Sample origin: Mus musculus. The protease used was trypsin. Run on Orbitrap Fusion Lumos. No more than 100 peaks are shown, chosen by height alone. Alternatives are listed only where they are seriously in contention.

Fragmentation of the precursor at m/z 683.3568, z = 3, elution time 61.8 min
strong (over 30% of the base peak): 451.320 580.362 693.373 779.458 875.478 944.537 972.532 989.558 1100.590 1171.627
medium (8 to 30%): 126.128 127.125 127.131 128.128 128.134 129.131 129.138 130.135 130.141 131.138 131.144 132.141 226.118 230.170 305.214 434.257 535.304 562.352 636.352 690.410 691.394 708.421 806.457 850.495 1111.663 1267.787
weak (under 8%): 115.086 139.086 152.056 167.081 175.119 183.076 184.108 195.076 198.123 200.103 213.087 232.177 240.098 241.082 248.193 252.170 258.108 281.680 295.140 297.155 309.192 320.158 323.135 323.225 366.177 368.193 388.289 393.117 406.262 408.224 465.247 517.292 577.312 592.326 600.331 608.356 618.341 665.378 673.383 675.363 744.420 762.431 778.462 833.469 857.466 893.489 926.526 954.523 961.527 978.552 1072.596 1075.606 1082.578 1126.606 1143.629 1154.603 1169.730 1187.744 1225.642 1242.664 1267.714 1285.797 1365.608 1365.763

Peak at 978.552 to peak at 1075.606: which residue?
Gap: 97.054 | Match: proline (P) | Residue mass: 97.053

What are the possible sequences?
(tmtpro)-ETTGLS(ph)PQAAQEK(tmtpro) (prob. 99%)

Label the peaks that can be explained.
- 451.32: y1
- 580.36: y2
- 708.42: y3
- 779.46: y4
- 850.50: y5
- 978.55: y6
- 1075.61: y7
- 434.26: b1
- 535.30: b2
- 636.35: b3
- 693.37: b4
- 806.46: b5
- 562.35: y2-H2O
- 281.68: y2-H2O++
- 690.41: y3-H2O
- 691.39: y3-NH3
- 762.43: y4-NH3
- 833.47: y5-NH3
- 961.53: y6-NH3
- 517.29: b2-H2O
- 618.34: b3-H2O
- 675.36: b4-H2O
- 875.48: b6-H3PO4
- 972.53: b7-H3PO4
- 1100.59: b8-H3PO4
- 1171.63: b9-H3PO4
- 1242.66: b10-H3PO4
- 406.26: a1
- 608.36: a3
- 665.38: a4
- 778.46: a5
- 198.12: PQ-CO internal
- 200.10: QA internal
- 226.12: PQ internal
- 240.10: QE-H2O internal
- 258.11: QE internal
- 297.16: PQA internal
- 368.19: PQAA internal
- 393.12: S(ph)PQ internal
- 305.21: cleaved tag
- 126.13: tag reporter
- 127.13: tag reporter
- 127.13: tag reporter
- 128.13: tag reporter
- 128.13: tag reporter
- 129.13: tag reporter
- 129.14: tag reporter
- 130.14: tag reporter
- 130.14: tag reporter
- 131.14: tag reporter
- 131.14: tag reporter
- 132.14: tag reporter

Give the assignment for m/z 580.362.
The annotation at m/z 580.362 is y2, which stands for the last 2 residues (EK), charge 1+.